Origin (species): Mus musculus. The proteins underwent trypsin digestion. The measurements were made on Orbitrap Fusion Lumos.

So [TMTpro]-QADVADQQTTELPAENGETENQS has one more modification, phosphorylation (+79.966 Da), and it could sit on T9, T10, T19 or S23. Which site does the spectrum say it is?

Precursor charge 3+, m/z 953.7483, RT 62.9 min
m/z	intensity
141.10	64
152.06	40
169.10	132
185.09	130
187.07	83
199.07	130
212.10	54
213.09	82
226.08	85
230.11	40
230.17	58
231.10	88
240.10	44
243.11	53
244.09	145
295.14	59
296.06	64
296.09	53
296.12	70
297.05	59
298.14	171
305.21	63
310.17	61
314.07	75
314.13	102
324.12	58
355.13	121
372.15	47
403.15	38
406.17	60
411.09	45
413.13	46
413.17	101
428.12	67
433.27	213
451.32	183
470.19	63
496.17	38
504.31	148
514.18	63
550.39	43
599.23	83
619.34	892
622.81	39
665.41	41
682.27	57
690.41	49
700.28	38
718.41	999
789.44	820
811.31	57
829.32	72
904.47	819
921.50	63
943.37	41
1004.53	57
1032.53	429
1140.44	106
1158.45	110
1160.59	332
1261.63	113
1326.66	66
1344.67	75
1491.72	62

Ion evidence (y2 at 314.07 and y3 at 428.12) fits S23, not T19. Fits S23, not T10: y2 at 314.07, y3 at 428.12 and b11 at 1491.72. Checked against y2 at 314.07, y3 at 428.12 and b9 at 1261.63: S23 fits, no fit for T9. S23 is the site: [TMTpro]-QADVADQQTTELPAENGETENQS[Phospho].

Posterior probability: 90%
Annotated peaks: 141.10 is int. PA-28, 169.10 is int. PA, 187.07 is int. AD, 212.10 is int. QT-18, 213.09 is int. TE-18, 230.11 is int. QT, 231.10 is int. TE, 243.11 is int. NQ, 244.09 is int. DQ, 296.06 is y2-18, 297.05 is y2-17, 298.14 is int. PAE, 305.21 is cleaved tag, 314.07 is y2, 372.15 is int. DQQ, 411.09 is y3-17, 428.12 is y3, 433.27 is b1, 504.31 is b2, 619.34 is b3, 690.41 is a4, 718.41 is b4, 789.44 is b5, 904.47 is b6, 1004.53 is a7, 1032.53 is b7, 1160.59 is b8, 1261.63 is b9, 1344.67 is b10-18, 1491.72 is b11